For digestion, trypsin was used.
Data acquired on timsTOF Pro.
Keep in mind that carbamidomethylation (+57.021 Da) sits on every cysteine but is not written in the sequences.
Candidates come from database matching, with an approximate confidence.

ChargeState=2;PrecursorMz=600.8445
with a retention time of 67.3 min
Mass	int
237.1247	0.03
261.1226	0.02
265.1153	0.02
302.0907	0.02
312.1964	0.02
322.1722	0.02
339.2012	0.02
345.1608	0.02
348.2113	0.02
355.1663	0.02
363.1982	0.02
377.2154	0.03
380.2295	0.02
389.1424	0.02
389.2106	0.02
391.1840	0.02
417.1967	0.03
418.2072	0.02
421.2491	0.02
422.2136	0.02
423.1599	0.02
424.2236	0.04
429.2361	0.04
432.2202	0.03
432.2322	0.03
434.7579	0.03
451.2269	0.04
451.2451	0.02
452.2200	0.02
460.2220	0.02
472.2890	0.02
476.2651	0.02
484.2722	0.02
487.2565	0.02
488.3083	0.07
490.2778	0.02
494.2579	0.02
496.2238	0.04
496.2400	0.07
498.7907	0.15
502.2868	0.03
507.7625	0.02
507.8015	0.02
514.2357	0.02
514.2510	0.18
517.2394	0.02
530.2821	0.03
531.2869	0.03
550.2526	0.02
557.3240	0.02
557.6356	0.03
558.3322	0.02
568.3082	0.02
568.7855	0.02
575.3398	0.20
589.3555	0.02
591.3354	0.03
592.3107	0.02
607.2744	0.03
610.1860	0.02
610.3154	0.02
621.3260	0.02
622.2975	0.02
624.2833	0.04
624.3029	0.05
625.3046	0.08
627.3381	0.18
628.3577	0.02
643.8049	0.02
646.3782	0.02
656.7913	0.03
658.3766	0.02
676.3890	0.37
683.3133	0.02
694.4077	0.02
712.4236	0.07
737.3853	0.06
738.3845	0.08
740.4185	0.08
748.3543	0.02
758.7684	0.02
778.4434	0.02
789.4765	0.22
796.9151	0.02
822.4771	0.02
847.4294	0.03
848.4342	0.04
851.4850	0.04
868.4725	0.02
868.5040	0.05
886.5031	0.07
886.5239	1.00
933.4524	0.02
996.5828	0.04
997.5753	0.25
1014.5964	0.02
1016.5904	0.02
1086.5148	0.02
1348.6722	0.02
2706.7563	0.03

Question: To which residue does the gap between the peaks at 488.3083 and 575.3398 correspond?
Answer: The match is serine (S): gap 87.0315, residue mass 87.0320.

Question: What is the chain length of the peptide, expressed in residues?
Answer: Length: 11 residues.

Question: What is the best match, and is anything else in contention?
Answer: SVQPLTSDLLK [0.99]

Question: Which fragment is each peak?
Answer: 886.5239 = y8 | 676.3890 = y6 | 997.5753 = y9-NH3 | 789.4765 = y7 | 575.3398 = y5 | 514.2510 = int PLTSD | 627.3381 = int PLTSDL | 498.7907 = y9-H2O^2 | 488.3083 = y4 | 868.5040 = y8-H2O | 429.2361 = int SDLL | 996.5828 = y9-H2O | 417.1967 = int LTSD | 434.7579 = y8-H2O^2 | 1014.5964 = y9 | 658.3766 = y6-H2O | 339.2012 = int QPL | 507.8015 = y9^2 | 557.3240 = y10^2

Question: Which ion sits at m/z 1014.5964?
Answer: m/z 1014.5964: y9, the last 9 residues (QPLTSDLLK), charge 1+.

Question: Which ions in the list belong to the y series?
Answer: y4, y5, y6, y7, y8, y9 and y10.